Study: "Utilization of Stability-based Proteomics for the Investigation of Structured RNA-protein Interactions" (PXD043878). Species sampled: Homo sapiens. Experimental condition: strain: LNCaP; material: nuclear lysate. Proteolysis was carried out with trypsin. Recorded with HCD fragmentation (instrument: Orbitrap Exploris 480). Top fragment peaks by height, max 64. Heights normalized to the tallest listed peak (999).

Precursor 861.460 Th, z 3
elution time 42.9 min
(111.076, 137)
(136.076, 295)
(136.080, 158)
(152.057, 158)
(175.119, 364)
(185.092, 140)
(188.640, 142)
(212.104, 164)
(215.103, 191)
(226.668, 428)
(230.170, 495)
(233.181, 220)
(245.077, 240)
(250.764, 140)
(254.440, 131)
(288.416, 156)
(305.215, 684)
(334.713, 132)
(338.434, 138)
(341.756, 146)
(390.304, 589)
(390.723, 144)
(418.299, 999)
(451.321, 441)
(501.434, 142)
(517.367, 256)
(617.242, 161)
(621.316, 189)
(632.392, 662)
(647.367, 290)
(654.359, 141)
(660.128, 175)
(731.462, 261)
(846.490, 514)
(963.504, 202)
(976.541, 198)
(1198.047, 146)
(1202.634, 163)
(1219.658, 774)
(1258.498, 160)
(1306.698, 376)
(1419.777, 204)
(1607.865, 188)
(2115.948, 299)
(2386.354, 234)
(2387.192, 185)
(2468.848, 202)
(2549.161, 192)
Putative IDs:
#1 (tmtpro)-LVDVDESTLSPEEQK(tmtpro)ER (very strong, 99%)
Chemical formula: C98[13C]14H186N24[15N]4O40; Calculated mass: 2581.3732 Da; Bonds covered: 10 of 16; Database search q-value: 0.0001; Organism: Homo sapiens; Observed mass: 2581.358 Da; Order taken from the database: S7-T8, P11-E16
Peaks accounted for: {"418.299": "b1", "1219.658": "y7", "305.215": "whole tag", "632.392": "b3", "390.304": "a1", "846.490": "b5", "1306.698": "y8", "175.119": "y1", "731.462": "b4", "517.367": "b2", "245.077": "DE internal", "1419.777": "y9", "976.541": "y5-NH3", "215.103": "VD internal", "1607.865": "y11", "1202.634": "y7-NH3", "185.092": "SP internal"}